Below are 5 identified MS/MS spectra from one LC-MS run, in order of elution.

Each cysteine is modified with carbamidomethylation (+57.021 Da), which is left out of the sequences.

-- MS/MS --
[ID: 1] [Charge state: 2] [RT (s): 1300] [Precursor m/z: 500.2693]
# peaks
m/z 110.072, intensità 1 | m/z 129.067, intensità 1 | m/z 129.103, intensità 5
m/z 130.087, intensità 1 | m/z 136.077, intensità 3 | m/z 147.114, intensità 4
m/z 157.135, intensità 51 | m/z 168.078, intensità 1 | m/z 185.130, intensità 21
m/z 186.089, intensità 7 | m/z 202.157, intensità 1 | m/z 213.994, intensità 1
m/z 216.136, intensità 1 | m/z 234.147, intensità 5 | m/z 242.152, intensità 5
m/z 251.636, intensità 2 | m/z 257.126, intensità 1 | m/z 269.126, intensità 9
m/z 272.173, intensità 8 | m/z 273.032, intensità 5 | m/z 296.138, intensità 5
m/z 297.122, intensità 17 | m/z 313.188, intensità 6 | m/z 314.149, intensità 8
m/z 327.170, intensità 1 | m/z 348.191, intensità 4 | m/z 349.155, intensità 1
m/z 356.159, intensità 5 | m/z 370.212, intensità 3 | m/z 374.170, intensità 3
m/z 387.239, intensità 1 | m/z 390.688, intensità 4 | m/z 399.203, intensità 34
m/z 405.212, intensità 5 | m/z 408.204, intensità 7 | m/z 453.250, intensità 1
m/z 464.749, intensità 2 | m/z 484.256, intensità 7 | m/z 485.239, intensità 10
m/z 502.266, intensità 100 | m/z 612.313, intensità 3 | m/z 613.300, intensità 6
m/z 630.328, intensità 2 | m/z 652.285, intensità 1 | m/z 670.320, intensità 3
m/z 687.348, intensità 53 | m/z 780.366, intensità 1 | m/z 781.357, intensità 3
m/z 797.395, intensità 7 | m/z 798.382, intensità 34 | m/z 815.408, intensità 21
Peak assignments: {"147.114": "y1", "234.147": "y2", "348.191": "y3", "405.212": "y4", "502.266": "y5", "251.636": "y5++", "630.328": "y6", "687.348": "y7", "815.408": "y8", "408.204": "y8++", "464.749": "y9++", "185.130": "b2", "313.188": "b3", "370.212": "b4", "129.103": "y1-H2O", "130.087": "y1-NH3", "216.136": "y2-H2O", "484.256": "y5-H2O", "485.239": "y5-NH3", "612.313": "y6-H2O", "613.300": "y6-NH3", "670.320": "y7-NH3", "797.395": "y8-H2O", "798.382": "y8-NH3", "399.203": "y8-H2O++", "157.135": "a2", "186.089": "QG internal", "242.152": "LQ internal", "269.126": "PGN internal", "314.149": "QGQ internal", "356.159": "PGNS internal"}
Best hit: ALQGQPGNSK, 99%
Precursor mass error: +9.5 ppm; Protein match: Zinc finger and BTB domain-containing protein 39 (ZBTB39, O15060); Protein positions: 595-604

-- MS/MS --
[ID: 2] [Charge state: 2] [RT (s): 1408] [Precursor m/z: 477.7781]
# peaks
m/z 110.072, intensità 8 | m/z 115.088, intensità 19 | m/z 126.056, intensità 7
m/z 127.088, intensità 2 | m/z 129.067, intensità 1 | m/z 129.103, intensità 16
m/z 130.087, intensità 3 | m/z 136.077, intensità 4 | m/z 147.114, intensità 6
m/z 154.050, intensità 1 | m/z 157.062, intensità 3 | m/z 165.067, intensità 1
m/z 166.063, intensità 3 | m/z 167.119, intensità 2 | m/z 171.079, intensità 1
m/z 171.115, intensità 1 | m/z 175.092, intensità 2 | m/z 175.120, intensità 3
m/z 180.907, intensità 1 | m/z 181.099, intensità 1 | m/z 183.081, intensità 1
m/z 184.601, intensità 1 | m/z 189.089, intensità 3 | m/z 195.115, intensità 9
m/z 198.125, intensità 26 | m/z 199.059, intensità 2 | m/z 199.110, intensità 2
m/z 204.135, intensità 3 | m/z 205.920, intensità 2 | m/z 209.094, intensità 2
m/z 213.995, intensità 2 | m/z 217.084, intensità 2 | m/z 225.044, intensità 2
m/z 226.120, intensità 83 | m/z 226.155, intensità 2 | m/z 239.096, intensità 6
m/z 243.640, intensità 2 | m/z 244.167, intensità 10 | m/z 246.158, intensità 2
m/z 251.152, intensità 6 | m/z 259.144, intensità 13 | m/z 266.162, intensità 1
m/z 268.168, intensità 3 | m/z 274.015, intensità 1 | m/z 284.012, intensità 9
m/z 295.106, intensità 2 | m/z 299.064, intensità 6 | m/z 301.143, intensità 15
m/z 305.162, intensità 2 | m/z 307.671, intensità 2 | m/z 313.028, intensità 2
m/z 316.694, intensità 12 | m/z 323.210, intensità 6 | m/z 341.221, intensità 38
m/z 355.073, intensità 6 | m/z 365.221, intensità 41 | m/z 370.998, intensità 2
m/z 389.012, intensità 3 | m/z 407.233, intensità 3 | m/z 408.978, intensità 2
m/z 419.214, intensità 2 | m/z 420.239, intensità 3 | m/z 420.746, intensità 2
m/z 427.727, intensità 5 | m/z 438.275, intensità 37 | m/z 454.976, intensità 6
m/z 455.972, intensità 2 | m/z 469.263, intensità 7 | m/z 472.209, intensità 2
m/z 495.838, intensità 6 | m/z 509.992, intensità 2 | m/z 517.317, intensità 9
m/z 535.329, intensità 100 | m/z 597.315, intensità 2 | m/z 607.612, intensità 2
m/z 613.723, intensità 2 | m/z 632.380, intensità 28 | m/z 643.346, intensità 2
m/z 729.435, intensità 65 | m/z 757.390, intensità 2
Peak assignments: {"147.114": "y1", "244.167": "y2", "341.221": "y3", "438.275": "y4", "535.329": "y5", "268.168": "y5++", "632.380": "y6", "316.694": "y6++", "729.435": "y7", "365.221": "y7++", "226.120": "b2", "129.103": "y1-H2O", "130.087": "y1-NH3", "226.155": "y2-H2O", "323.210": "y3-H2O", "209.094": "b2-NH3", "305.162": "b3-H2O", "198.125": "a2", "469.263": "precursor-NH3++", "167.119": "PP-CO internal", "195.115": "PP internal"}
Best hit: QPPPPPPPK, 99%
Precursor mass error: +8.6 ppm; Protein match: Roquin-1 (RC3H1, Q5TC82); Protein positions: 1007-1015

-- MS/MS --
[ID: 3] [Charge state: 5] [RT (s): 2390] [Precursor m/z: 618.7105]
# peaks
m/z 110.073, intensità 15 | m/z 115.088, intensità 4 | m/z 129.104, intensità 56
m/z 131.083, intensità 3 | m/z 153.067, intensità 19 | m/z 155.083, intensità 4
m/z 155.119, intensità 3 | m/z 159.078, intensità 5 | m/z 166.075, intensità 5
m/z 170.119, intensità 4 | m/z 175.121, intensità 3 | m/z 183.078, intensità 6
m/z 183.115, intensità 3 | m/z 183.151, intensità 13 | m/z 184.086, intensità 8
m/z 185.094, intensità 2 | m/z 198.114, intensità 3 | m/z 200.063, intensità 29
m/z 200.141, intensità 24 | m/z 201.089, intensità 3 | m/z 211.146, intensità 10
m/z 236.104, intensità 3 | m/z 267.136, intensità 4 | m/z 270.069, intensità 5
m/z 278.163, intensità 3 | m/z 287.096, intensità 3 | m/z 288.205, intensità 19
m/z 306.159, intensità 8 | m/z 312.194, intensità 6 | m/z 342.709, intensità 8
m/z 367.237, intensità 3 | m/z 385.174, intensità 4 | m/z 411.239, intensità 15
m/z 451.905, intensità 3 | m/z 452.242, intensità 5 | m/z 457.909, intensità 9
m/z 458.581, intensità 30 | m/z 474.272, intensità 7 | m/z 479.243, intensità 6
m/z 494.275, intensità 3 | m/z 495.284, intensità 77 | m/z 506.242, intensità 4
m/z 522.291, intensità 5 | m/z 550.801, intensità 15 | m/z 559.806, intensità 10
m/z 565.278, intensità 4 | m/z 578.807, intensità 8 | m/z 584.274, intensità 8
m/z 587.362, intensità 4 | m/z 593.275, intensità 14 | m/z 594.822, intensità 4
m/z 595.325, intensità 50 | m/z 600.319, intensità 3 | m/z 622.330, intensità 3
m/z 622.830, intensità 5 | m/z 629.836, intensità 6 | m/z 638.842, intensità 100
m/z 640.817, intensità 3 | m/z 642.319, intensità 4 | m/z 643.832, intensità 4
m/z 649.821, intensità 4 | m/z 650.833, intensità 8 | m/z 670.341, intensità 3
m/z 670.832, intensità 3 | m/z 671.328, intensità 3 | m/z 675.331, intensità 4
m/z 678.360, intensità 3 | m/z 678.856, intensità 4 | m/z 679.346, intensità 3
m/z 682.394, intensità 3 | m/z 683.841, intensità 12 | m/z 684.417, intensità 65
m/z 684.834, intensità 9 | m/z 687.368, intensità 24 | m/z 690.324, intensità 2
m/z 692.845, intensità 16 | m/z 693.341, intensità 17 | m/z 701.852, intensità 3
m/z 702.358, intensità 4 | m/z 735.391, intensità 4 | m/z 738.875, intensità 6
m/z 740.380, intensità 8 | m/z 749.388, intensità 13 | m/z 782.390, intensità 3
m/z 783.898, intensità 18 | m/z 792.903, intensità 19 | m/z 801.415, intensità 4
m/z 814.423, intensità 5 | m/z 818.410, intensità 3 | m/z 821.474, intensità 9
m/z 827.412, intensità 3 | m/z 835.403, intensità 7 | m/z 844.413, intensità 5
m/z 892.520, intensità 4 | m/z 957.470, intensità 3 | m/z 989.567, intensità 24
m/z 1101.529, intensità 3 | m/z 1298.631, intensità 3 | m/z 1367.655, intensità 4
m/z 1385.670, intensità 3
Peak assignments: {"175.121": "y1", "288.205": "y2", "474.272": "y4", "587.362": "y5", "342.709": "y6++", "821.474": "y7", "411.239": "y7++", "989.567": "y9", "495.284": "y9++", "559.806": "y10++", "595.325": "y11++", "638.842": "y12++", "687.368": "y13++", "458.581": "y13+++", "550.801": "y10-H2O++", "629.836": "y12-H2O++", "678.360": "y13-H2O++", "678.856": "y13-NH3++", "183.115": "b3-NH3++", "957.470": "b9-NH3", "131.083": "GT-CO internal", "159.078": "GT internal", "183.078": "AE-H2O internal", "183.151": "PL-CO internal", "185.094": "PS internal", "201.089": "AE internal", "211.146": "PL internal", "306.159": "PAH internal", "312.194": "PLT internal", "385.174": "PSAE internal", "110.073": "imm. H"}
Best hit: [Carbamyl]-KPLTSTSESHSGTLSCPSAEPAHPLGELR, 85%
Precursor mass error: +9.0 ppm; Protein match: Zinc finger and BTB domain-containing protein 39 (ZBTB39, O15060); Protein positions: 132-160

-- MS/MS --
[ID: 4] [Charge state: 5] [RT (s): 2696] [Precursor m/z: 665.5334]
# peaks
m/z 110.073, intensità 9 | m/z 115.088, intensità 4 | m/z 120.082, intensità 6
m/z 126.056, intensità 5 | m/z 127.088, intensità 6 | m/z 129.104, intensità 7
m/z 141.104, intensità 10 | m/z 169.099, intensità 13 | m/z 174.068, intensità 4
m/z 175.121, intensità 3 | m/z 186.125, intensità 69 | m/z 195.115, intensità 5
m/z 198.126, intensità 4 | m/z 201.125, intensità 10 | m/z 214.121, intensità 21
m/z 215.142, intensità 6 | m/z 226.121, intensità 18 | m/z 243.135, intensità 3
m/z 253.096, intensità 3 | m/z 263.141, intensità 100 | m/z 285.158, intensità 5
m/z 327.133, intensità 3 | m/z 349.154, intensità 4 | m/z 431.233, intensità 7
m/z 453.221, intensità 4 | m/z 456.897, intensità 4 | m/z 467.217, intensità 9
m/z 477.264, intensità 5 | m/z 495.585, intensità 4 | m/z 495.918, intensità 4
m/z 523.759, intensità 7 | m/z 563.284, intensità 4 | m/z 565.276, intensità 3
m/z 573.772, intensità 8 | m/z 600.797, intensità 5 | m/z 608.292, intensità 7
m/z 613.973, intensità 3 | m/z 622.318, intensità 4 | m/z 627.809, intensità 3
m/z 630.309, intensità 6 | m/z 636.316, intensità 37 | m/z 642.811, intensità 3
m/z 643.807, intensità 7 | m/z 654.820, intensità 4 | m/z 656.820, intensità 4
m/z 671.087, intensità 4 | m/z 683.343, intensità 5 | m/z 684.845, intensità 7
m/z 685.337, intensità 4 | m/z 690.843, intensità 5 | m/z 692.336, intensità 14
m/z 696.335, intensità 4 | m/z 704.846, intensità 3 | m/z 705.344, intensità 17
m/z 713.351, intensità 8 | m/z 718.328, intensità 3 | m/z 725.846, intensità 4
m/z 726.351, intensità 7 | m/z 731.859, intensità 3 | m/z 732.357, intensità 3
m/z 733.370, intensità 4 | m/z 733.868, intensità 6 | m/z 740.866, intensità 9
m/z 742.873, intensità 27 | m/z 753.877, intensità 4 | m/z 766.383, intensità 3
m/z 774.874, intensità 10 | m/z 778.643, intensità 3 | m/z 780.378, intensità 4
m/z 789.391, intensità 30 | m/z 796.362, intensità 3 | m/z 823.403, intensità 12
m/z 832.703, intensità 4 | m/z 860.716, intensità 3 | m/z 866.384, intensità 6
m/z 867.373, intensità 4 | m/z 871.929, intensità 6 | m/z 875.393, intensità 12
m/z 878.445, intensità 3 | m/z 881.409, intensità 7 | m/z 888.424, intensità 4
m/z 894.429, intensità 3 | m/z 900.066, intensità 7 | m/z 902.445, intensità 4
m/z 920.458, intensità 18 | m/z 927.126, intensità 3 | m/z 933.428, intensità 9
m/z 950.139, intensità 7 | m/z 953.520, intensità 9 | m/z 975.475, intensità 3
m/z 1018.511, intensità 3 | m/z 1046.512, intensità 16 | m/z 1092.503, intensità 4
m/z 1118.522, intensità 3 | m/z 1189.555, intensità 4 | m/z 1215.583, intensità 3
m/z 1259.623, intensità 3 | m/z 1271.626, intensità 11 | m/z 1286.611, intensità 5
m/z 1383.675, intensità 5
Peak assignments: {"263.141": "y2", "431.233": "y4", "726.351": "y13++", "774.874": "y14++", "823.403": "y15++", "871.929": "y16++", "920.458": "y17++", "613.973": "y17+++", "214.121": "b2", "285.158": "b3", "573.772": "b11++", "1259.623": "b12", "630.309": "b12++", "742.873": "b14++", "495.585": "b14+++", "975.475": "y18-H2O++", "733.868": "b14-H2O++", "186.125": "a2", "141.104": "PA-CO internal", "169.099": "PA internal", "195.115": "PP internal", "198.126": "PQ-CO internal", "201.125": "SL internal", "226.121": "PQ internal", "253.096": "DH internal", "110.073": "imm. H", "120.082": "imm. F", "495.918": "b14+++ M+1"}
Best hit: NVASDANHSLHLPQPPPPPPKTEDHDTPAPF, 90%
Precursor mass error: +9.0 ppm; Protein match: Zinc finger and BTB domain-containing protein 39 (ZBTB39, O15060); Protein positions: 188-218

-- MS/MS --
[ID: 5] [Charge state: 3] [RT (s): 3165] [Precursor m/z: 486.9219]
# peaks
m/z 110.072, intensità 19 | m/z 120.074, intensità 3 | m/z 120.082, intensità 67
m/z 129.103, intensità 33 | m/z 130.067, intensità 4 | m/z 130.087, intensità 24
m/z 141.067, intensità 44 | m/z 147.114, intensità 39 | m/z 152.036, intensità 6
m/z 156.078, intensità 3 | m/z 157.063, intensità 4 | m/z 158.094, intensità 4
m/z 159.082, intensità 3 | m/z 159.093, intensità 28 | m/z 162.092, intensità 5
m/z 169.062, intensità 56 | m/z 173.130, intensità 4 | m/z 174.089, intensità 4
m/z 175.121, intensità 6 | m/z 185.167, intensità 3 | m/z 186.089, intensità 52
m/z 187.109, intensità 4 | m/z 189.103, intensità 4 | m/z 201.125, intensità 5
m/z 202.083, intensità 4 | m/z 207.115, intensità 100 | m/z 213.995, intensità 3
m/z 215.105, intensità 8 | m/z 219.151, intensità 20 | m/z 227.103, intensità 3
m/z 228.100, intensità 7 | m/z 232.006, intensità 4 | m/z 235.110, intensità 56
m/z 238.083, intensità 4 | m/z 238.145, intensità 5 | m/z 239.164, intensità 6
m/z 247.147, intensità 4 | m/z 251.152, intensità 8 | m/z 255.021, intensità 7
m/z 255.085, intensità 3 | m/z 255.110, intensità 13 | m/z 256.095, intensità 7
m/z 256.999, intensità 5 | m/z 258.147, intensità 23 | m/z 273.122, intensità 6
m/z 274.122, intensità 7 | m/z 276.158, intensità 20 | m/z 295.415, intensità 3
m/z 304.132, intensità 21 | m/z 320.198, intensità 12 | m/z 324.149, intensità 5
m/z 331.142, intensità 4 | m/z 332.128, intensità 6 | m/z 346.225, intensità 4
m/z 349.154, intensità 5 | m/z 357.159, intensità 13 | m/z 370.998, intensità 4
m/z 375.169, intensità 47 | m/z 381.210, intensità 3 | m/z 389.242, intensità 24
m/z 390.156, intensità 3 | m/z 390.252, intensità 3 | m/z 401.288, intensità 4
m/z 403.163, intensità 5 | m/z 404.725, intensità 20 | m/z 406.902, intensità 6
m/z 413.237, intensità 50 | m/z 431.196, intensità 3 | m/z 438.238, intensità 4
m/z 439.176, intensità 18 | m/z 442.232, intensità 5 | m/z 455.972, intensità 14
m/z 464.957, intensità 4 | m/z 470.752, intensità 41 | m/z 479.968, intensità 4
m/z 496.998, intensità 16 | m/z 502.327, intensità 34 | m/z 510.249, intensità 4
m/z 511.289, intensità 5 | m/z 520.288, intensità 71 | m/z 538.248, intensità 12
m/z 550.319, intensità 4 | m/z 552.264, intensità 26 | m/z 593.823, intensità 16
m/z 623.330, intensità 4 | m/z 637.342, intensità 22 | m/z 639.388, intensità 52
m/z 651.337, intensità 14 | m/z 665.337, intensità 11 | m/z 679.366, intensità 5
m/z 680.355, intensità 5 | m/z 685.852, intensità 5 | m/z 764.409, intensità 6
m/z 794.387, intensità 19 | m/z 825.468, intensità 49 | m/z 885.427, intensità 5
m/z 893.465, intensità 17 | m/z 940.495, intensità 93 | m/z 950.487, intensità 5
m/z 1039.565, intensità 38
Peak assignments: {"147.114": "y1", "276.158": "y2", "389.242": "y3", "502.327": "y4", "639.388": "y5", "320.198": "y5++", "825.468": "y6", "413.237": "y6++", "940.495": "y7", "470.752": "y7++", "1039.565": "y8", "520.288": "y8++", "593.823": "y9++", "637.342": "y10++", "186.089": "b2", "273.122": "b3", "129.103": "y1-H2O", "130.087": "y1-NH3", "258.147": "y2-H2O", "130.067": "y2-NH3++", "404.725": "y6-NH3++", "685.852": "y11-NH3++", "169.062": "b2-NH3", "255.110": "b3-H2O", "256.095": "b3-NH3", "403.163": "b4-NH3", "158.094": "a2", "174.089": "NS-CO internal", "187.109": "VD-CO internal", "202.083": "NS internal", "207.115": "SF-CO internal", "215.105": "VD internal", "219.151": "FV-CO internal", "235.110": "SF internal", "247.147": "FV internal", "251.152": "HL internal", "324.149": "WH internal", "331.142": "NSF-H2O internal", "349.154": "NSF internal", "439.176": "DWH internal", "538.248": "VDWH internal", "550.319": "WHLL internal", "552.264": "DWHL internal", "110.072": "imm. H", "120.082": "imm. F", "159.093": "imm. W"}
Best hit: ANSFVDWHLLEK, 99%
Precursor mass error: +9.3 ppm; Protein match: Zinc finger and BTB domain-containing protein 39 (ZBTB39, O15060); Protein positions: 514-525

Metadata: The analysed material came from Homo sapiens. Ions fragmented via HCD.